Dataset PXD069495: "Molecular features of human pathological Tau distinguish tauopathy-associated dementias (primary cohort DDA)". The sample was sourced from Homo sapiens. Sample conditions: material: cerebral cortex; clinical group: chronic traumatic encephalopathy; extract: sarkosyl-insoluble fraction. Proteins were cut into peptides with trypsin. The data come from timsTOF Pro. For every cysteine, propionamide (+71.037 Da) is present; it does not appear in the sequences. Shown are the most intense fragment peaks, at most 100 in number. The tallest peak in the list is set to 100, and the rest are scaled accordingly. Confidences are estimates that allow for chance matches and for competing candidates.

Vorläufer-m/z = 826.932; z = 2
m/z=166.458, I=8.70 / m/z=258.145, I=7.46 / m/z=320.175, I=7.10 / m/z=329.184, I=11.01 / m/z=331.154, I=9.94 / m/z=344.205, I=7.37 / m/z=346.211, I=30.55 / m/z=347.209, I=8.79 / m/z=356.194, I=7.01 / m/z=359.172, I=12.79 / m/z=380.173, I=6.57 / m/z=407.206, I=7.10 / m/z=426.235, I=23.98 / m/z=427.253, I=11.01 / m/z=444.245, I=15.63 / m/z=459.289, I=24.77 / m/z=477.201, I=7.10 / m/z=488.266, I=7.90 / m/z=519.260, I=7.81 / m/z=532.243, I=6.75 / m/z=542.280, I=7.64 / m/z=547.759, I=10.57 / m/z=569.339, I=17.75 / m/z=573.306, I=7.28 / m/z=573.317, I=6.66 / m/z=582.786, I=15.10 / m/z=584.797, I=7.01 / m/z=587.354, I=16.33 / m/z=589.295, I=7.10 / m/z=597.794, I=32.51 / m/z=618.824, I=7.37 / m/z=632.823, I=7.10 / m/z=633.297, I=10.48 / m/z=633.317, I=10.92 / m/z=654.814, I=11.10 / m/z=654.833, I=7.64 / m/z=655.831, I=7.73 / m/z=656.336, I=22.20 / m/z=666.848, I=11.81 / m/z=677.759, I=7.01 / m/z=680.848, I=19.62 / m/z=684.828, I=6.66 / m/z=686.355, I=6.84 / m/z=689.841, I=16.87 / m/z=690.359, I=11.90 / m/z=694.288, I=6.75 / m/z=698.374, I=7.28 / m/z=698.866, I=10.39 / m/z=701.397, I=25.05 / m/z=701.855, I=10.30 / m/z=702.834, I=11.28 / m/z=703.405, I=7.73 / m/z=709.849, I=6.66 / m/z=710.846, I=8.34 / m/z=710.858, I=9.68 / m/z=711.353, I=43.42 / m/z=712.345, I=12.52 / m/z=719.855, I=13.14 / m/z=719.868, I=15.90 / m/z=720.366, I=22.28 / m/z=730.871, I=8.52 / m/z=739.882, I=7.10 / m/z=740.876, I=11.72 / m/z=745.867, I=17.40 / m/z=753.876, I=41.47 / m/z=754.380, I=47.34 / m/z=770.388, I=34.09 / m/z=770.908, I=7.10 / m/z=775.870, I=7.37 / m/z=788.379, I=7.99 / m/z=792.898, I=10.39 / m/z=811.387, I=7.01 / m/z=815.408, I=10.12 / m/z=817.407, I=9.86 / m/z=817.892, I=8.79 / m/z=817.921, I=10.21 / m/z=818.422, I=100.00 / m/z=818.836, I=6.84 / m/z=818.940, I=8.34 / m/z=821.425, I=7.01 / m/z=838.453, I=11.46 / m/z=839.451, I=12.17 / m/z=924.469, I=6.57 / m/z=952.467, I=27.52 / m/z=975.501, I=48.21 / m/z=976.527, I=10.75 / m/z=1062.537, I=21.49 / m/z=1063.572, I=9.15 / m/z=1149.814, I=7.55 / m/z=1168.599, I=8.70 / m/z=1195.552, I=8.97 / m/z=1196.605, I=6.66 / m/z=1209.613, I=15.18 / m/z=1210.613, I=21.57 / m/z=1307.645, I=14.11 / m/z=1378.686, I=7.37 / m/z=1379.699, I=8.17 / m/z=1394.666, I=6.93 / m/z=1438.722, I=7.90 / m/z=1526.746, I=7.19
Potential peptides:
1. ITQTFSHHNQLAQK | very high, 99%
Modified residues: none | Formula: C72H113N23O22 | Calculated monoisotopic mass: 1651.8431 Da | Bonds covered: 13 of 13 | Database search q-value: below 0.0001 | From protein: Nuclear migration protein nudC (NUDC, Q9Y266) | Protein positions: 55-68 | Species: Homo sapiens | Neutral mass: 1651.849 Da | Cleavage: one end was not made by the enzyme | Residues whose order the peaks leave open: none
Assigned peaks: y2-NH3 at 258.145 | y3-NH3 at 329.184 | y3 at 346.211 | NQL internal at 356.194 | b4-H2O at 426.235 | b4 at 444.245 | y4 at 459.289 | y8++ at 488.266 | b5-H2O at 573.306 | y5 at 587.354 | b10++ at 597.794 | y11++ at 655.831 | b12-H2O++ at 680.848 | b12++ at 689.841 | y6 at 701.397 | y12-H2O++ at 710.858 | y12-NH3++ at 711.353 | y12++ at 719.868 | y12++ iso1 at 720.366 | b13++ at 753.876 | b13++ iso1 at 754.380 | y13++ at 770.388 | b7 at 815.408 | prec-H2O++ at 817.921 | prec-NH3++ at 818.422 | y7-NH3 at 821.425 | y7 at 838.453 | y7 iso1 at 839.451 | a8 at 924.469 | b8 at 952.467 | y8 at 975.501 | y9 at 1062.537 | y10 at 1209.613 | y10 iso1 at 1210.613 | b11 at 1307.645 | b12 at 1378.686 | b12 iso1 at 1379.699 | y12 at 1438.722